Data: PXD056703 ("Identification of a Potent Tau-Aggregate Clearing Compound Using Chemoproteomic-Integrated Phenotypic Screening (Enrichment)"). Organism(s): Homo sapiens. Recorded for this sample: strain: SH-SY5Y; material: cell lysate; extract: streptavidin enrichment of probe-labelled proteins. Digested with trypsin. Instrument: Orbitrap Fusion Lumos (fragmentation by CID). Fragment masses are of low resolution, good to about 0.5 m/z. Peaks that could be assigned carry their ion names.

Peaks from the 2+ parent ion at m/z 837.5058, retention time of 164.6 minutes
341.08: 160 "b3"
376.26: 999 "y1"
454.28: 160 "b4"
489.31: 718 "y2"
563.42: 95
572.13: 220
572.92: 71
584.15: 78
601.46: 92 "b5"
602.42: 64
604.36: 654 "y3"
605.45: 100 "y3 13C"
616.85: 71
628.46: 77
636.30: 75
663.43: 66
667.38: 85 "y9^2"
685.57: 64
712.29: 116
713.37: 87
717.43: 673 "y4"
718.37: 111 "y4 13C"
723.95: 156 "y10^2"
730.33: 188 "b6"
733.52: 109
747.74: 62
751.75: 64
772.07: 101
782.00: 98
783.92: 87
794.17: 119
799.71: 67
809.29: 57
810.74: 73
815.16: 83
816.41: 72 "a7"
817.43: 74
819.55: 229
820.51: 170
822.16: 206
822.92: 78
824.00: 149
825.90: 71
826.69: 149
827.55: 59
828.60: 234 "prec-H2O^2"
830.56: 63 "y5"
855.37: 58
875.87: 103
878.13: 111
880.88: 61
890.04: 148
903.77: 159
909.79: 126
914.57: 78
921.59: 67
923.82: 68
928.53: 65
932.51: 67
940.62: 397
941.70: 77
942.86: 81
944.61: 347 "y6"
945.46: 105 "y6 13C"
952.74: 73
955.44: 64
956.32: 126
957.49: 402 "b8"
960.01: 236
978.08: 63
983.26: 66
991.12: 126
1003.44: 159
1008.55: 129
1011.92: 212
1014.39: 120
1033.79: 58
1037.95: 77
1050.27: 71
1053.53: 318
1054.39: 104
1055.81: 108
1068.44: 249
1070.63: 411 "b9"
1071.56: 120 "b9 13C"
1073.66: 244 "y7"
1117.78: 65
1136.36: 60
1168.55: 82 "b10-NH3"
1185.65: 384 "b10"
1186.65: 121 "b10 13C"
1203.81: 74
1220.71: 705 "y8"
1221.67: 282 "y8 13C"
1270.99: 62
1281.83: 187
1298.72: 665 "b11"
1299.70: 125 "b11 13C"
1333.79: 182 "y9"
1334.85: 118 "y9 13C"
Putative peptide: NLLIFENLIDLK[+229.1629]
Certainty: very strong
Mass error: +0.2 ppm
Intensity explained: 53%
Backbone bonds with an ion: 10 of 11
Taxon: Homo sapiens
Order taken from the database: N1-L2